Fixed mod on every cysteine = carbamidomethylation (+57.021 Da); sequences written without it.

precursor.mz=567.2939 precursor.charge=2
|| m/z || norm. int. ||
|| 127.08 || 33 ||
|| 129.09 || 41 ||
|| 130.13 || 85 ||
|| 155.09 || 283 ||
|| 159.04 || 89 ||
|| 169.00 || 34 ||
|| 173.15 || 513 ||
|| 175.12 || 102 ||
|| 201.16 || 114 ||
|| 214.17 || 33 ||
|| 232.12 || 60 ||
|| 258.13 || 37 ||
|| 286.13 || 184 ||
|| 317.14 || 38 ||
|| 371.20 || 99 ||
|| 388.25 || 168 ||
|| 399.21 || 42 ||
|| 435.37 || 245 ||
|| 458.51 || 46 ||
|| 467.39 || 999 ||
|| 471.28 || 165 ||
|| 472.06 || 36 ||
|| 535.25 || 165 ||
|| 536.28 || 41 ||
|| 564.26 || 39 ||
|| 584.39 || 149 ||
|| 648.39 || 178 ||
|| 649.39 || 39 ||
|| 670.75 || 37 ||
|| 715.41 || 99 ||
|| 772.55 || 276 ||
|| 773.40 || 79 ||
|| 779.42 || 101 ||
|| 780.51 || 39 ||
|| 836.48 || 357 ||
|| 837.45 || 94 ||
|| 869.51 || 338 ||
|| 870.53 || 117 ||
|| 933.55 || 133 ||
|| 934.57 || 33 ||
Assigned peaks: y1 +R at 175.12 | y3 +AA at 317.14 | y4 +A at 388.25 | y5 +M(ox) at 535.25 | y6 +L at 648.39 | y7 +M at 779.42 | y8 +G at 836.48 | y9 +P at 933.55 | y9^2 at 467.39 | b2 +SI at 201.16 | y4-17 at 371.20 | a2 at 173.15 | y5+i at 536.28 | y6+i at 649.39 | y7+i at 780.51 | y8+i at 837.45 | y9+i at 934.57
Top hit: SIPGMLM(ox)AAAR
Reliability: 0.99
Chemical formula: C47H84N14O14S2
Calculated monoisotopic mass: 1132.5733 Da
Intensity explained: 56%
Source protein: Dihydroxy-acid dehydratase (ilvD, I7FCR6)
Taxon: Mycolicibacterium smegmatis
Observed mass: 1132.573 Da
Residues whose order the peaks leave open: S1-I2

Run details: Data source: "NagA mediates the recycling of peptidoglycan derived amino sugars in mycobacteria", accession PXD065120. Species sampled: Mycolicibacterium smegmatis. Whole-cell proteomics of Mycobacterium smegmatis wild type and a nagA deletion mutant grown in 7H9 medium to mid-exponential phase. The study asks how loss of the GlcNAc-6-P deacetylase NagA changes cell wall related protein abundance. Recorded for this sample: material: whole cells; medium: Middlebrook 7H9; time: mid-exponential phase (OD600 0.8); genotype: nagA deletion mutant. The sample was digested using trypsin. Source instrument: Orbitrap Fusion. Fragment masses are of low resolution, good to about 0.5 m/z.